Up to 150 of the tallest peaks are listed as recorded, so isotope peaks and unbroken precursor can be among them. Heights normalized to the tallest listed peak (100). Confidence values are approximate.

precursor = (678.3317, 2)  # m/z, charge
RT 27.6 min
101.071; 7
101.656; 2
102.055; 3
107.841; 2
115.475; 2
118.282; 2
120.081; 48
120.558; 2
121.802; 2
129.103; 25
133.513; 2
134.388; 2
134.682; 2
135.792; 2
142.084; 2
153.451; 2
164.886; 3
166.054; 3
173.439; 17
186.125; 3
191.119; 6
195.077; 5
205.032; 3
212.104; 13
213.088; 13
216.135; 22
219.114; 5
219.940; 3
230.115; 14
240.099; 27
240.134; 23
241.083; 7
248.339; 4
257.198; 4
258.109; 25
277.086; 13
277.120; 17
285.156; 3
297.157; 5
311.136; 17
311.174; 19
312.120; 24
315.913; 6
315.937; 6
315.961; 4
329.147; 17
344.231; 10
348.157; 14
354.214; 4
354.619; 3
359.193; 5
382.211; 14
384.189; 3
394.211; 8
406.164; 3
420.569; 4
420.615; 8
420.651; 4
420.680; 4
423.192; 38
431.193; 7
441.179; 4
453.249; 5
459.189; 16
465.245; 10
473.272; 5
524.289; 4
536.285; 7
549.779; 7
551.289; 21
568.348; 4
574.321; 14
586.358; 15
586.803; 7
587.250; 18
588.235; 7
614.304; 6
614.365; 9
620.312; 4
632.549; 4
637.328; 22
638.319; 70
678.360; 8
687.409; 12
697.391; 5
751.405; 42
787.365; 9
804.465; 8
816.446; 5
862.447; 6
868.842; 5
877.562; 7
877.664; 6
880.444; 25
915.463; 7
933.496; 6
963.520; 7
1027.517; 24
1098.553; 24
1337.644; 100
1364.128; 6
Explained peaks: 166.05 = y1+ +M(+15.99); 423.19 = y3+ +KE; 551.29 = y4+ +K; 638.32 = y5+ +S; 751.41 = y6+ +I; 880.44 = y7+ +E; 1027.52 = y8+ +F; 1098.55 = y9+ +A; 549.78 = y9++; 614.30 = y10++ +E; 258.11 = b2+ +QE; 329.15 = b3+ +A; 277.09 = y2-H2O+; 359.19 = y3-CH4SO+; 406.16 = y3-NH3+; 574.32 = y5-CH4SO+; 620.31 = y5-H2O+; 687.41 = y6-CH4SO+; 816.45 = y7-CH4SO+; 963.52 = y8-CH4SO+; 240.10 = b2-H2O+; 241.08 = b2-NH3+; 311.14 = b3-H2O+; 312.12 = b3-NH3+; 459.19 = b4-NH3+; 587.25 = b5-H2O+; 588.24 = b5-NH3+; 787.37 = b7-H2O+; 915.46 = b8-H2O+; 586.80 = b10-H2O++; 101.07 = a1+; 230.12 = a2+; 191.12 = int AF-CO; 216.14 = int SK; 219.11 = int AF; 257.20 = int KK; 277.12 = int FE; 344.23 = int SKK; 348.16 = int EAF; 473.27 = int SKKE; 102.06 = immonium E; 120.08 = immonium F
Ranking:
1. QEAFEISKKEM(+15.99) - 99%
Modified residues: oxidation on M11
Monoisotopic mass: 1354.6439 Da
Error: +3.7 ppm

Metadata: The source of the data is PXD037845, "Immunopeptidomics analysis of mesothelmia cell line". The origin of the sample is Homo sapiens. The peptides were measured without protease digestion. MS/MS acquired on Orbitrap Fusion.